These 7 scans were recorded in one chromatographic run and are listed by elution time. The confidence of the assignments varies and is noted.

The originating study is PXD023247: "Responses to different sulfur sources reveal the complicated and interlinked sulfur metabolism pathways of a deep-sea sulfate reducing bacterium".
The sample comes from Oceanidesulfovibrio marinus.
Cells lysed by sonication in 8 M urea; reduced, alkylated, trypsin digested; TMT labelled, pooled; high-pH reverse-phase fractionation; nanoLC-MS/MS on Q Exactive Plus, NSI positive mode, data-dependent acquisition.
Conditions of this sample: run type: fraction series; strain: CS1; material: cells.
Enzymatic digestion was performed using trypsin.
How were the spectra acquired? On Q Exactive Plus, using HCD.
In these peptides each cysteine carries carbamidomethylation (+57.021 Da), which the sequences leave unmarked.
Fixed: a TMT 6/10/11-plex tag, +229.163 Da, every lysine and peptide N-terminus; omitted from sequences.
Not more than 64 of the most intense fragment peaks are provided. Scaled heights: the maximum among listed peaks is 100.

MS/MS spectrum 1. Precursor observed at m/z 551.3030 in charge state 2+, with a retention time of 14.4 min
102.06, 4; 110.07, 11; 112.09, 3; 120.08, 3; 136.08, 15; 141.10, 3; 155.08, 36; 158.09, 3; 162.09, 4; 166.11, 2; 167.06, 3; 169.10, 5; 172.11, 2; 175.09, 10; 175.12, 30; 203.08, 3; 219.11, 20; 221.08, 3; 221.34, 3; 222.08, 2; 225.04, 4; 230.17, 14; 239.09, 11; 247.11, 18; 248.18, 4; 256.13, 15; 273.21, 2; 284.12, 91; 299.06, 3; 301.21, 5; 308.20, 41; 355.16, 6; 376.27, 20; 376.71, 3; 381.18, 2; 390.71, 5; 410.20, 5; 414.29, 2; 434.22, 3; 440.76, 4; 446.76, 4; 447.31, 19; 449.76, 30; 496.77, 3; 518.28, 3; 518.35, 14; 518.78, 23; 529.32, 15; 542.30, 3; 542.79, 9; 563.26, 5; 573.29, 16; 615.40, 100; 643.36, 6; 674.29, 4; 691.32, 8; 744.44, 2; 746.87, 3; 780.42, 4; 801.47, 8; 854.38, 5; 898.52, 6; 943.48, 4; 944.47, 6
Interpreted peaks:
| m/z | ion |
|---|---|
| 175.12 | y1 +R |
| 573.29 | y4 +NHF |
| 301.21 | b1 +A |
| 414.29 | b2 +I |
| 529.32 | b3 +D |
| 643.36 | b4 +N |
| 780.42 | b5 +H |
| 390.71 | b5 2+ |
| 158.09 | y1-NH3 |
| 273.21 | a1 |
| 542.30 | prec-H2O 2+ |
| 542.79 | prec-NH3 2+ |
| 110.07 | imm H |
| 112.09 | imm R-NH3 |
| 120.08 | imm F |
| 230.17 | cleaved tag |
ID: AIDNHFR
Assignment confidence: 85%
Close rivals: none in contention
Protein: Glucose-6-phosphate isomerase (pgi, A0ABX6NKC6)
Residues: 300-306
Organism: Oceanidesulfovibrio marinus

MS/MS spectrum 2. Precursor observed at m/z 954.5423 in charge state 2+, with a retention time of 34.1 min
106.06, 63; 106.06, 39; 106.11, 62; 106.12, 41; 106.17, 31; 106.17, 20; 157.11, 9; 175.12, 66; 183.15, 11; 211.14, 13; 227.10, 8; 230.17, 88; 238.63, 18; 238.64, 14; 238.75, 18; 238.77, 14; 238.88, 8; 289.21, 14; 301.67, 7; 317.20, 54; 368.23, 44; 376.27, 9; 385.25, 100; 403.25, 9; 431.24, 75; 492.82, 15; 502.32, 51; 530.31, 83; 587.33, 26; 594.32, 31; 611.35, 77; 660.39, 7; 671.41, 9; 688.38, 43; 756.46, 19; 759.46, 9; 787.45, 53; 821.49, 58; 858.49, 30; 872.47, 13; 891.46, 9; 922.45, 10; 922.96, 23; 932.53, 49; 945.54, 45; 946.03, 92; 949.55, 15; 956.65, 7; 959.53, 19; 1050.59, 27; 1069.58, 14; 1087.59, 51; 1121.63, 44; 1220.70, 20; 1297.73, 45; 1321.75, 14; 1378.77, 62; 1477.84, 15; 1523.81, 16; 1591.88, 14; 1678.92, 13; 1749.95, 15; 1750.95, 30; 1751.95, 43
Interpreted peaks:
| m/z | ion |
|---|---|
| 175.12 | y1 +R |
| 385.25 | y3 +PI |
| 611.35 | y5 +PE |
| 821.49 | y7 +PI |
| 949.55 | y8 +Q |
| 1050.59 | y9 +T |
| 1121.63 | y10 +A |
| 1220.70 | y11 +V |
| 1321.75 | y12 +T |
| 1378.77 | y13 +G |
| 1477.84 | y14 +V |
| 1591.88 | y15 +N |
| 317.20 | b1 +S |
| 431.24 | b2 +N |
| 530.31 | b3 +V |
| 587.33 | b4 +G |
| 688.38 | b5 +T |
| 787.45 | b6 +V |
| 858.49 | b7 +A |
| 959.53 | b8 +T |
| 1087.59 | b9 +Q |
| 1297.73 | b11 +PI |
| 1523.81 | b13 +PE |
| 157.11 | y1-H2O |
| 368.23 | y3-NH3 |
| 594.32 | y5-NH3 |
| 1069.58 | b9-H2O |
| 289.21 | a1 |
| 403.25 | a2 |
| 502.32 | a3 |
| 660.39 | a5 |
| 759.46 | a6 |
| 945.54 | prec-H2O 2+ |
| 946.03 | prec-NH3 2+ |
| 183.15 | internal-PI-CO |
| 211.14 | internal-PI |
| 227.10 | internal-PE |
| 230.17 | cleaved tag |
ID: SNVGTVATQPIPEPIR
Assignment confidence: 99%
Close rivals: none in contention

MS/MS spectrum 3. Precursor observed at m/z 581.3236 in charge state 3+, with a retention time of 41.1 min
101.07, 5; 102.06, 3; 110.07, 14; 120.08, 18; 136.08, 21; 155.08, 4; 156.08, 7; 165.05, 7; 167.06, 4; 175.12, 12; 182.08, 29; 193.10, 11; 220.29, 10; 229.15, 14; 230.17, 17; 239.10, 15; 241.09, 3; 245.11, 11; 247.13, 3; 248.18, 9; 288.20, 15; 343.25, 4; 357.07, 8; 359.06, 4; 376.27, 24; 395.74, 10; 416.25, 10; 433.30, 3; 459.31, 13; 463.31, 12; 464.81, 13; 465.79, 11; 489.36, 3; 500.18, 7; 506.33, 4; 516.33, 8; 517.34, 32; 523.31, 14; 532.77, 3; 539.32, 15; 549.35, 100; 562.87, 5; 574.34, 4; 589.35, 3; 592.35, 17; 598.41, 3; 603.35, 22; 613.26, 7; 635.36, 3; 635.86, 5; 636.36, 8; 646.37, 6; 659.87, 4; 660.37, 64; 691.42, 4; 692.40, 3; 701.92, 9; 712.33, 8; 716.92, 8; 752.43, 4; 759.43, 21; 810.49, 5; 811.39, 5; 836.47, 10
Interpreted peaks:
| m/z | ion |
|---|---|
| 182.08 | y1 +Y |
| 239.10 | y2 +G |
| 416.25 | b3 2+ +KED |
| 465.79 | b4 2+ +V |
| 539.32 | b5 2+ +F |
| 603.35 | b6 2+ +Q |
| 660.37 | b7 2+ +N |
| 716.92 | b8 2+ +I |
| 752.43 | b9 2+ +A |
| 101.07 | imm Q |
| 102.06 | imm E |
| 120.08 | imm F |
| 136.08 | imm Y |
| 230.17 | cleaved tag |
ID: KEDVFQNIAGY
Assignment confidence: 99%
Close rivals: none in contention

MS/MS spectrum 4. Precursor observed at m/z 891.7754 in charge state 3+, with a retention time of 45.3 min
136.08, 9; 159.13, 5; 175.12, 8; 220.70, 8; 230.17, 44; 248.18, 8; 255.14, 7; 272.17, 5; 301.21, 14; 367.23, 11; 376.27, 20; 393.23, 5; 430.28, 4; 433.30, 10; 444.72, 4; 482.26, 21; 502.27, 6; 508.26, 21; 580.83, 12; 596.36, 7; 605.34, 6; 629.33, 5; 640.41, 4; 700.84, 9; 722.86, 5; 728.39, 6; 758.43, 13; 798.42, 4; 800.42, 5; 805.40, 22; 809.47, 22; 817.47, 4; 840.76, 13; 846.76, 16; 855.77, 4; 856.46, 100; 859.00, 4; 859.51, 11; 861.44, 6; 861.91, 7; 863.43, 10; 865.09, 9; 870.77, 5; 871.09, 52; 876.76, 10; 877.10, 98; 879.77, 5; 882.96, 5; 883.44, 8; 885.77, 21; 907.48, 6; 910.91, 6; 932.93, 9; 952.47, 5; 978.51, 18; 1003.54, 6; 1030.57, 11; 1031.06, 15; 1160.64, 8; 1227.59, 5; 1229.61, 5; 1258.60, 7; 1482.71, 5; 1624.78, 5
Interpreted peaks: -
ID: no peptide assigned

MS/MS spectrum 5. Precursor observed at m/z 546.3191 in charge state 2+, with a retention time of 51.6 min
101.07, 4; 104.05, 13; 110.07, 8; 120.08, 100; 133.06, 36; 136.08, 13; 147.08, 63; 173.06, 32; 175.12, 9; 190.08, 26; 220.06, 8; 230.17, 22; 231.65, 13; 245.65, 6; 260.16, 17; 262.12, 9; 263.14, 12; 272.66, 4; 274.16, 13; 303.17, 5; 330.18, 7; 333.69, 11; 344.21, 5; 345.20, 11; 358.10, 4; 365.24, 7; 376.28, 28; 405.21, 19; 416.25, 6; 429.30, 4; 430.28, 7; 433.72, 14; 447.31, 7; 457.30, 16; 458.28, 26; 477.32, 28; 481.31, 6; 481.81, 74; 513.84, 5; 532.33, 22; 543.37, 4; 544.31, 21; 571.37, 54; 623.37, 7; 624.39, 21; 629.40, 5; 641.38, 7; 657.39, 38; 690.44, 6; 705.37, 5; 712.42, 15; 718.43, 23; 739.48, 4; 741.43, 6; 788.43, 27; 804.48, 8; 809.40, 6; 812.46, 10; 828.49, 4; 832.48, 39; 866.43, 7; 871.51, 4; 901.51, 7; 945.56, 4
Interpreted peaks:
| m/z | ion |
|---|---|
| 147.08 | y1 +Q |
| 260.16 | y2 +L |
| 345.20 | b1 +D |
| 458.28 | b2 +I |
| 571.37 | b3 +I |
| 718.43 | b4 +F |
| 832.48 | b5 +N |
| 945.56 | b6 +L |
| 430.28 | a2 |
| 543.37 | a3 |
| 690.44 | a4 |
| 804.48 | a5 |
| 101.07 | imm Q |
| 120.08 | imm F |
| 230.17 | cleaved tag |
ID: DIIFNLQ
Assignment confidence: 95%
Close rivals: none in contention
Protein: Glutamine synthetase (DQK91_03950, A0A6P1ZJN8)
Residues: 172-178
Organism: Oceanidesulfovibrio marinus

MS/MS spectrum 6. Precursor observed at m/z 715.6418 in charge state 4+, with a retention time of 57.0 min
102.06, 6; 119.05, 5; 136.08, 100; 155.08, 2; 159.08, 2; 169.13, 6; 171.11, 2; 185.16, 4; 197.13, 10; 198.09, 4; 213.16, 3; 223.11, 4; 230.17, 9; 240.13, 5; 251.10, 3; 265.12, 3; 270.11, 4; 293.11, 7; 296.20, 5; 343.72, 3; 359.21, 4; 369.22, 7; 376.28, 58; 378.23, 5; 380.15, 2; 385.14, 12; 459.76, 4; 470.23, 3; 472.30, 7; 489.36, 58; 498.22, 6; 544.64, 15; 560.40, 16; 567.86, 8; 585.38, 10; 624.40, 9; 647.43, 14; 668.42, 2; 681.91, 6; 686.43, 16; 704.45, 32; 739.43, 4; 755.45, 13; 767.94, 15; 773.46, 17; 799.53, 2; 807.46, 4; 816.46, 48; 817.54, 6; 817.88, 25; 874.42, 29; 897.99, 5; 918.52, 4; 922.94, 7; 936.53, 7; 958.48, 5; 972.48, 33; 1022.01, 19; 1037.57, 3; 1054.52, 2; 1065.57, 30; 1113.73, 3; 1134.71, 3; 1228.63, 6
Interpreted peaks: -
ID: no reliable match

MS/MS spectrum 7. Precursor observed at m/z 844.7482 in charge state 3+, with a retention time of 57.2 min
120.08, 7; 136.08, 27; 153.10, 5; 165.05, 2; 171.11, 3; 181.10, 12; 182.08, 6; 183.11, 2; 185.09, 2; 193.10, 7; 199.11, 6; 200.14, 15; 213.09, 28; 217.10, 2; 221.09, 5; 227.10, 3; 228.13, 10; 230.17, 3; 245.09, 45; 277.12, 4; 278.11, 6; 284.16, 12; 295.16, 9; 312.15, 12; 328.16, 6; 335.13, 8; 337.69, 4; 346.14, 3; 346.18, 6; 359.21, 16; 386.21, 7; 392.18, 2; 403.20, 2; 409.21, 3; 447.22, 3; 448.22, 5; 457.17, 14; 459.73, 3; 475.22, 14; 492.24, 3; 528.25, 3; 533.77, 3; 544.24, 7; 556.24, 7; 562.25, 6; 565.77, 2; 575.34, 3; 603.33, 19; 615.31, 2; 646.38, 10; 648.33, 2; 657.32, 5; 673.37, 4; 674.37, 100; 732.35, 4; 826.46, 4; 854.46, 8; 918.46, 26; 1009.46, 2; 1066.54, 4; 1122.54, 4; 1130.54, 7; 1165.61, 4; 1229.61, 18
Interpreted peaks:
| m/z | ion |
|---|---|
| 182.08 | y1 +Y |
| 295.16 | y2 +L |
| 409.21 | y3 +N |
| 359.21 | b1 +E |
| 603.33 | b3 +PF |
| 674.37 | b4 +A |
| 918.46 | b6 +PM[Oxidation] |
| 1130.54 | b8 +PD |
| 1229.61 | b9 +V |
| 392.18 | y3-NH3 |
| 854.46 | b6-CH4SO |
| 1066.54 | b8-CH4SO |
| 1165.61 | b9-CH4SO |
| 575.34 | a3 |
| 646.38 | a4 |
| 171.11 | internal-LG |
| 181.10 | internal-PT-H2O |
| 185.09 | internal-PD-CO |
| 193.10 | internal-GY-CO |
| 199.11 | internal-PT |
| 200.14 | internal-NL-CO |
| 213.09 | internal-PD |
| 217.10 | internal-PM[Oxidation]-CO |
| 221.09 | internal-GY |
| 228.13 | internal-NL |
| 245.09 | internal-PM[Oxidation] |
| 277.12 | internal-FE |
| 278.11 | internal-YN |
| 312.15 | internal-PDV |
| 328.16 | internal-PTF-H2O |
| 335.13 | internal-GYN |
| 346.18 | internal-PTF |
| 448.22 | internal-LGYN |
| 457.17 | internal-PM[Oxidation]PD |
| 475.22 | internal-PTFE |
| 556.24 | internal-PM[Oxidation]PDV |
| 562.25 | internal-PTFES |
| 657.32 | internal-PDVPTF |
| 120.08 | imm F |
| 136.08 | imm Y |
| 230.17 | cleaved tag |
ID: EPFAPM[Oxidation]PDVPTFESLGYNLY
Assignment confidence: 90%
Close rivals: none in contention
Protein: Tripartite tricarboxylate transporter substrate binding protein (DQK91_02530, A0A6P1ZLY3)
Residues: 224-243
Organism: Oceanidesulfovibrio marinus